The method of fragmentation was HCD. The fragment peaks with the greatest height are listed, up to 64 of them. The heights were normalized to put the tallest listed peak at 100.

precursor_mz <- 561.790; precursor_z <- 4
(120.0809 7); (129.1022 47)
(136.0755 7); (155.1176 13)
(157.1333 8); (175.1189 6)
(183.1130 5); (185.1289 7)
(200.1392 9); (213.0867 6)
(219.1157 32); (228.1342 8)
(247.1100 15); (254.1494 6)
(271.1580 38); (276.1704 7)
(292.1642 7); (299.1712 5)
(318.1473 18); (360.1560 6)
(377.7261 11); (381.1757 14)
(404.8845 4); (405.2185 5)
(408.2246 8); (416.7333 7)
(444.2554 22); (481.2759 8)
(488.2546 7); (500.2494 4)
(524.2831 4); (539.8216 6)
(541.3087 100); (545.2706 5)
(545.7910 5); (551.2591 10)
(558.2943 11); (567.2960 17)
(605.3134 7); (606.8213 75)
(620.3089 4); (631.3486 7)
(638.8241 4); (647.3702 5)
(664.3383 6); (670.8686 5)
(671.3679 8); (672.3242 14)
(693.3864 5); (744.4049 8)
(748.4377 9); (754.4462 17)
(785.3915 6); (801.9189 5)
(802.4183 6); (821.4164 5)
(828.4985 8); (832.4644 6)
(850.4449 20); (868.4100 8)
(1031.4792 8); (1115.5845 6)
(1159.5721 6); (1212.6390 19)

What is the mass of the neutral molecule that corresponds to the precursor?
Using (m/z − 1.00728) × 4, the mass is 2243.131 Da.

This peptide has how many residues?
It contains 20 residues.

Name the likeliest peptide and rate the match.
1. M[+15.9949]VALNPDFKPPADYKPPATR - 99%

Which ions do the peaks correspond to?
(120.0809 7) [imm. F]; (129.1022 47) [unknown]
(136.0755 7) [imm. Y]; (155.1176 13) [unknown]
(157.1333 8) [internal-AL-28]; (175.1189 6) [y1]
(183.1130 5) [b2-64]; (185.1289 7) [internal-AL]
(200.1392 9) [internal-LN-28]; (213.0867 6) [internal-PD]
(219.1157 32) [a2]; (228.1342 8) [internal-LN]
(247.1100 15) [b2]; (254.1494 6) [b3-64]
(271.1580 38) [y5^2+]; (276.1704 7) [y2]
(292.1642 7) [internal-YK]; (299.1712 5) [internal-ALN]
(318.1473 18) [b3]; (360.1560 6) [internal-PDF]
(377.7261 11) [unknown]; (381.1757 14) [internal-PPAD]
(404.8845 4) [y11^3+]; (405.2185 5) [y11^3+ M+1]
(408.2246 8) [y7-17^2+]; (416.7333 7) [y7^2+]
(444.2554 22) [y4]; (481.2759 8) [b5-64]
(488.2546 7) [unknown]; (500.2494 4) [unknown]
(524.2831 4) [y5-17]; (539.8216 6) [unknown]
(541.3087 100) [y5]; (545.2706 5) [b5]
(545.7910 5) [parent-64^4+]; (551.2591 10) [unknown]
(558.2943 11) [y10^2+]; (567.2960 17) [y15^3+]
(605.3134 7) [y16^3+]; (606.8213 75) [y11^2+]
(620.3089 4) [unknown]; (631.3486 7) [unknown]
(638.8241 4) [unknown]; (647.3702 5) [unknown]
(664.3383 6) [unknown]; (670.8686 5) [y12^2+]
(671.3679 8) [y12^2+ M+1]; (672.3242 14) [unknown]
(693.3864 5) [unknown]; (744.4049 8) [y13^2+]
(748.4377 9) [unknown]; (754.4462 17) [unknown]
(785.3915 6) [unknown]; (801.9189 5) [y14^2+]
(802.4183 6) [y14^2+ M+1]; (821.4164 5) [unknown]
(828.4985 8) [unknown]; (832.4644 6) [y7]
(850.4449 20) [y15^2+]; (868.4100 8) [unknown]
(1031.4792 8) [unknown]; (1115.5845 6) [y10]
(1159.5721 6) [unknown]; (1212.6390 19) [y11]

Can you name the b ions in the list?
b2, b3 and b5.

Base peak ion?
Identity of m/z 541.3087: y5 - the last 5 residues (PPATR), charge 1+.

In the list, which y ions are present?
y1, y2, y4, y5, y7, y10, y11, y12, y13, y14, y15 and y16.

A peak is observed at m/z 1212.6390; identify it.
The m/z 1212.6390 peak is y11, meaning the last 11 residues (PPADYKPPATR), charge 1+.